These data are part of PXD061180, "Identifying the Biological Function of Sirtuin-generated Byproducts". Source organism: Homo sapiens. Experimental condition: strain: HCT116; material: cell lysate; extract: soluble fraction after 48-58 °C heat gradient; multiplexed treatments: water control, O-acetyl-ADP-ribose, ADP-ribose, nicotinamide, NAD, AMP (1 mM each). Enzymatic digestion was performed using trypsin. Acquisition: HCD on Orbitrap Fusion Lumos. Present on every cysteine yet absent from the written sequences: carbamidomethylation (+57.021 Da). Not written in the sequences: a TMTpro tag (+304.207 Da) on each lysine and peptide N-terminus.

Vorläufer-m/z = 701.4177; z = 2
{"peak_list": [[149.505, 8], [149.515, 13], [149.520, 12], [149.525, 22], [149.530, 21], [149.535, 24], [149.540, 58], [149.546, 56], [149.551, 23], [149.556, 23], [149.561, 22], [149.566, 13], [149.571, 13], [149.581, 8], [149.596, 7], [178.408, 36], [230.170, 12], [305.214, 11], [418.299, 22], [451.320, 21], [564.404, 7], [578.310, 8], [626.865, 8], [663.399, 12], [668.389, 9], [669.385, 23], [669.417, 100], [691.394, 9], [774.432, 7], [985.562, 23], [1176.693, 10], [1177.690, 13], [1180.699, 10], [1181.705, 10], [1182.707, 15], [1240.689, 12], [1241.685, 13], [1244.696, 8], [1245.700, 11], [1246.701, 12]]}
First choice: SGELM(+15.99)IK [fairly high, 90%]
Mods: oxidation on M5 | Formula: C49[13C]14H110N10[15N]4O18S | Mass error: +1.0 ppm | Intensity explained: 23% | Taxon: Homo sapiens | Order not shown by the fragments: S1-E3
Labelled peaks:
whole tag 305.214
y1 451.320
y2 564.404
b3 578.310
a4 663.399
precursor-CH4SO^2+ 669.417
b4 691.394
b5-CH4SO 774.432